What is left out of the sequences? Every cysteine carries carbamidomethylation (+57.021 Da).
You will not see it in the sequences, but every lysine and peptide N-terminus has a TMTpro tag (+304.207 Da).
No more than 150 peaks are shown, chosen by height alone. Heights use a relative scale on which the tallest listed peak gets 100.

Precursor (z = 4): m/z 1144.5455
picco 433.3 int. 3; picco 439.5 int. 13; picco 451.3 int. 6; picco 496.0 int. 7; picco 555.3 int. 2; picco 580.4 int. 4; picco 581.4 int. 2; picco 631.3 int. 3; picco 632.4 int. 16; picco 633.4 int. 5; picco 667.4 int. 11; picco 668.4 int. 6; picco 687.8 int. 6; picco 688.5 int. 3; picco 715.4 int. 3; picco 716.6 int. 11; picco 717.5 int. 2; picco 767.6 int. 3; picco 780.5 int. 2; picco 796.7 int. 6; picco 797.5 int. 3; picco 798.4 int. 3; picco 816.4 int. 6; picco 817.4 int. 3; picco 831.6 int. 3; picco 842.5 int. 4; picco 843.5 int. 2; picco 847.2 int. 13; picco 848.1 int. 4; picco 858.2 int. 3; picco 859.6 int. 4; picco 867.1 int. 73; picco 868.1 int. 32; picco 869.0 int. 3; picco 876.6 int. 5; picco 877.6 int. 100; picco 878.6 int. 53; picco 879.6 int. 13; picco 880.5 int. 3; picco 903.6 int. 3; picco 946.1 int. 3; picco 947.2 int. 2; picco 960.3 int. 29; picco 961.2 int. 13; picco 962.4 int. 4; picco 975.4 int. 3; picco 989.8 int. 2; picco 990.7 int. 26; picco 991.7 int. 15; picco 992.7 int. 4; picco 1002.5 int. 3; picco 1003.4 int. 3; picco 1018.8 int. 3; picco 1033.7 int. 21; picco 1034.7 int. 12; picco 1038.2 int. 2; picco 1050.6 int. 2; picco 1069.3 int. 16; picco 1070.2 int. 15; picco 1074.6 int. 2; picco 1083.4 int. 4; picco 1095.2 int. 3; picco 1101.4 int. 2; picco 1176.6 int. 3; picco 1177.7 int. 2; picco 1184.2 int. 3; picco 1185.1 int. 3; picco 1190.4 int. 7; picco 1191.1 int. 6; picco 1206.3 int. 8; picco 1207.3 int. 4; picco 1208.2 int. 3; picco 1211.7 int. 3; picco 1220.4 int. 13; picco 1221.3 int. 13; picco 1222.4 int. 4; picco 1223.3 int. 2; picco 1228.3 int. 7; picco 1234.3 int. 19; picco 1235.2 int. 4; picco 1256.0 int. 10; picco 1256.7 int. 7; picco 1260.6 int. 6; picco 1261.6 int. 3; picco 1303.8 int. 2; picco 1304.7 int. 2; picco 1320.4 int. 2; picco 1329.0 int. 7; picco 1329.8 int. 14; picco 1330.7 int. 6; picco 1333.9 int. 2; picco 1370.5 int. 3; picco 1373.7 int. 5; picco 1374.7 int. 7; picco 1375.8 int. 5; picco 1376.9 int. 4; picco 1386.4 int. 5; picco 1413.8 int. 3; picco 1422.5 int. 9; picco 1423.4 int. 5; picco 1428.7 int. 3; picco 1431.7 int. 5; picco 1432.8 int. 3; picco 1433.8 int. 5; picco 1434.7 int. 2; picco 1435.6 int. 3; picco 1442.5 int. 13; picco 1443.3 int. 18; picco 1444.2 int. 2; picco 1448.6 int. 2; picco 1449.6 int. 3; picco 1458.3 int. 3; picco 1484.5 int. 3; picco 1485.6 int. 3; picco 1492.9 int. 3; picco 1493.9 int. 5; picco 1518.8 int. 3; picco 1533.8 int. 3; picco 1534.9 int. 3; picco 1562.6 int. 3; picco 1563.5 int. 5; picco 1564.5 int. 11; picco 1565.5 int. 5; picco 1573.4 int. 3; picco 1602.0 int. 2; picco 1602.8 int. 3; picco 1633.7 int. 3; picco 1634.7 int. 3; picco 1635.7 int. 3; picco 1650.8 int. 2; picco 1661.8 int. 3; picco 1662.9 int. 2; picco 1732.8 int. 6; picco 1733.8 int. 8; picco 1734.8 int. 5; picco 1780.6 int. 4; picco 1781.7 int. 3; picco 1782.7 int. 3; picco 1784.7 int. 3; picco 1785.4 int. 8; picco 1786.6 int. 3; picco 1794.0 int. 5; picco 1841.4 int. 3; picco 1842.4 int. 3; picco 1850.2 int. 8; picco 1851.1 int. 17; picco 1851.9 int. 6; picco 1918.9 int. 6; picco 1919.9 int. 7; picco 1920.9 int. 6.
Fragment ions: y1 451.3, y2 580.4, y3 667.4, y4 780.5, y5 877.6, y5(2+) 439.5, y6 990.7, y9 1374.7, y10(2+) 716.6, y12(2+) 847.2, y18(2+) 1220.4, y19(2+) 1256.0, y21(2+) 1422.5, b3 632.4, b5 842.5, b6 1002.5, b8 1260.6, b9 1373.7, b10 1533.8, b11 1661.8, b12 1732.8, b12(2+) 867.1, b13 1918.9, b13(2+) 960.3, b14(2+) 1033.7, b15(2+) 1069.3, b17(2+) 1206.3, b21(2+) 1442.5, b3 13C 633.4, y3 13C 668.4, b5 13C 843.5, y5 13C 878.6, y6 13C 991.7, b8 13C 1261.6, y9 13C 1375.8, b10 13C 1534.9, b11 13C 1662.9, b12 13C 1733.8, b13 13C 1919.9
Putative peptide: QAQPLCEELCQAWFANCEDDITCGPTWLPLSEK
How sure: 99%
Calculated monoisotopic mass: 4574.1512 Da
Error: +0.4 ppm
Explained intensity: 50%
Bond coverage: 21 of 32
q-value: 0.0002
Measured neutral mass: 4574.153 Da
Order taken from the database: Q1-Q3, P4-L5, N16-C17, E18-I21, T22-C23, P25-W27

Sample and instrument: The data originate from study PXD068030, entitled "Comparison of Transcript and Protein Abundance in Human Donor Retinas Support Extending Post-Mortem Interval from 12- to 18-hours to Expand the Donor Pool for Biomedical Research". Sample species: Homo sapiens. Recorded for this sample: material: retina (macular punch inferior to fovea); mixed in multiplex: post-mortem interval 12 h and 18 h, 7 donors; fraction: high pH fraction 27% acetonitrile. Peptides were generated by digestion with trypsin. Note that the data were acquired on Orbitrap Eclipse with CID fragmentation. The fragment scans are low resolution (about ±0.5 m/z).